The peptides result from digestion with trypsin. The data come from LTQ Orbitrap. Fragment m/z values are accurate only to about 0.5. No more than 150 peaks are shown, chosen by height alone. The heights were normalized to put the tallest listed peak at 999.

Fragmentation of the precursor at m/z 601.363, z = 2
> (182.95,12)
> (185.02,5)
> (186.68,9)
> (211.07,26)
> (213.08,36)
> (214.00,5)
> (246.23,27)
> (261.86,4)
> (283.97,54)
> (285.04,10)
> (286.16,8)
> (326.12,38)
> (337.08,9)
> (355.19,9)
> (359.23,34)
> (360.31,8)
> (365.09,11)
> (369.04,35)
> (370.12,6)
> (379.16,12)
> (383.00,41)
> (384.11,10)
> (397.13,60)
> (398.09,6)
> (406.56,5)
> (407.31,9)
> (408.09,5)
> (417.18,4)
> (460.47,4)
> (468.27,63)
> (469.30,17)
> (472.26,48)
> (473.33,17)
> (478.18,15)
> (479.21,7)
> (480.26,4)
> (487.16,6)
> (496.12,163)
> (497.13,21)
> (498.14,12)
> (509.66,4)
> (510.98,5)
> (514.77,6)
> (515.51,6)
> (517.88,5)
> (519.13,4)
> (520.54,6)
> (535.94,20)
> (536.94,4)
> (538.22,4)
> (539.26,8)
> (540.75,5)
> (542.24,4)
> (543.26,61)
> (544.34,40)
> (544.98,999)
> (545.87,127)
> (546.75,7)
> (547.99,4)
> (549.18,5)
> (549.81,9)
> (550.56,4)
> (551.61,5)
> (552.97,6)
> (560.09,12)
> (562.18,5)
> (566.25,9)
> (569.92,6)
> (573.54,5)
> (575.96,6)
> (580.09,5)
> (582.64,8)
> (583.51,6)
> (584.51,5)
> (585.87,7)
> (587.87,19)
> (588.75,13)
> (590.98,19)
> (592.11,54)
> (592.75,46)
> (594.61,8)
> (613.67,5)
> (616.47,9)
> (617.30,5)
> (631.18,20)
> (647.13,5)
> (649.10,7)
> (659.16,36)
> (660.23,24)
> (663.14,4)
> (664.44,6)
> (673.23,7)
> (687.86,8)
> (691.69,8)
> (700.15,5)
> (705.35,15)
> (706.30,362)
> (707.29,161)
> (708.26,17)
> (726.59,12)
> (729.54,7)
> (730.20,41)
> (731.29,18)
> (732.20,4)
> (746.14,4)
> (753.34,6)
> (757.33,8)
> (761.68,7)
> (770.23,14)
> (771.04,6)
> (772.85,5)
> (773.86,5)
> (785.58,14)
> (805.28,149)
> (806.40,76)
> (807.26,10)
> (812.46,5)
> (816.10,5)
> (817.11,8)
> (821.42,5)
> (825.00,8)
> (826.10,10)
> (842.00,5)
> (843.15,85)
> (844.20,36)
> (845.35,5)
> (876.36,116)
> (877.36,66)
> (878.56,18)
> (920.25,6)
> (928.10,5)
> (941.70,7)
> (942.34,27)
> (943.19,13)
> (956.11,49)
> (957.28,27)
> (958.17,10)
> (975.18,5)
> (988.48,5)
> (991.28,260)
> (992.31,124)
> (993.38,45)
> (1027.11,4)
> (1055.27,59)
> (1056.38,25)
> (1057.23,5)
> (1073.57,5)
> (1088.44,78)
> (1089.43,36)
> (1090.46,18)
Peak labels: [(544.98, "y10++"), (706.30, "y6"), (991.28, "y9"), (496.12, "b5"), (707.29, "y6 isotope"), (805.28, "y7"), (992.31, "y9 isotope"), (876.36, "y8"), (843.15, "b8"), (1088.44, "y10"), (806.40, "y7 isotope"), (877.36, "y8 isotope"), (543.26, "y5"), (397.13, "b4"), (1055.27, "b10"), (472.26, "y4"), (730.20, "b7"), (326.12, "b3"), (659.16, "b6"), (1089.43, "y10 isotope"), (844.20, "b8 isotope"), (369.04, "a4"), (359.23, "y3"), (211.07, "b2"), (1056.38, "b10 isotope"), (497.13, "b5 isotope"), (631.18, "a6"), (731.29, "b7 isotope"), (473.33, "y4 isotope"), (360.31, "y3 isotope"), (398.09, "b4 isotope")]
Possible peptides:
- LPDAVYALLVK - 99%
Mods: none
Matched intensity: 69%
Backbone bonds with an ion: 9 of 10
Observed mass: 1200.711 Da